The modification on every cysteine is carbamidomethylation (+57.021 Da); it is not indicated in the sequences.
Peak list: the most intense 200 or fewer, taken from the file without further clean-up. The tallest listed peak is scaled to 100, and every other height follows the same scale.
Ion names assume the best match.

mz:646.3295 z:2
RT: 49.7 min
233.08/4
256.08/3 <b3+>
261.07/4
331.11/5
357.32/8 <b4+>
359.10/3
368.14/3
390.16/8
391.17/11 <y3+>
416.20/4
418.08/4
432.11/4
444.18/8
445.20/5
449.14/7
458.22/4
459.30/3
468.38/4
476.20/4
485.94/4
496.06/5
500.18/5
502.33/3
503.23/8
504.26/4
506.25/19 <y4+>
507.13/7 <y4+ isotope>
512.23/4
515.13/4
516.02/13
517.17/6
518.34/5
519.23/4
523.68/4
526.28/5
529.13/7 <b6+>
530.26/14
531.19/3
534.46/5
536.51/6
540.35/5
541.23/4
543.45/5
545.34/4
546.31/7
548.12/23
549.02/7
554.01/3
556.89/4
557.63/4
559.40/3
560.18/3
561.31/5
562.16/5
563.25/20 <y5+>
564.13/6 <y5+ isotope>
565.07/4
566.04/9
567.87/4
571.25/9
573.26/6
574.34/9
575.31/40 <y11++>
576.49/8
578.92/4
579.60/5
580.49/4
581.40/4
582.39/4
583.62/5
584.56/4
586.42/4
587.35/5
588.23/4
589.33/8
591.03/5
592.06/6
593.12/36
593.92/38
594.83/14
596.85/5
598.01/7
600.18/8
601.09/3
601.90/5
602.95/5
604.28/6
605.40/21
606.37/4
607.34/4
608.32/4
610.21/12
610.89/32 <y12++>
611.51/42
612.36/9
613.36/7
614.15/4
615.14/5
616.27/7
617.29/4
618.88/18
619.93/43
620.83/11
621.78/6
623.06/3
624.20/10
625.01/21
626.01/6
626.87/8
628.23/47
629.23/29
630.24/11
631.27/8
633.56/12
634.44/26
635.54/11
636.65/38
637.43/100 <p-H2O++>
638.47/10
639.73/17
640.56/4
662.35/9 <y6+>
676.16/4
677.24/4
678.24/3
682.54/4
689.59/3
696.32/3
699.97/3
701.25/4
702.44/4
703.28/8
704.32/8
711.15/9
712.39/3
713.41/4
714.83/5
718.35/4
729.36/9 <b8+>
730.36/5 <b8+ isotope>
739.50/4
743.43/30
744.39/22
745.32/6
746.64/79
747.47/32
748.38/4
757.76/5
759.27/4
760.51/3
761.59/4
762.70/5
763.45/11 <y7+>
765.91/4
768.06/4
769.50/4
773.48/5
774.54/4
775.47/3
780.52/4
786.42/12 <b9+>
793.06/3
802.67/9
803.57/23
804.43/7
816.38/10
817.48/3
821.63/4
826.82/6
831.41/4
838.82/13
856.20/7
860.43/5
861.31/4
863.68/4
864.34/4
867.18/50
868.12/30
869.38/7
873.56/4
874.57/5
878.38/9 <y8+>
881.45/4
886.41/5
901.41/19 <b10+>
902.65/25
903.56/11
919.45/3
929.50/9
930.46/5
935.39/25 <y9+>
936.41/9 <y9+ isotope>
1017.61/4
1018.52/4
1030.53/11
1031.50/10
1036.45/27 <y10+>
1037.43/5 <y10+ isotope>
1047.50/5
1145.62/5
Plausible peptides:
  AAITGDTVGDPFK (99%)
Monoisotopic mass: 1290.6456 Da
Error: -0.9 ppm
Matched intensity: 20%
Bonds covered: 10 of 12
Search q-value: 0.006

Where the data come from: Protein digestion was performed with trypsin. Fragmentation used: CID. Expect fragment mass errors of up to 0.5 m/z.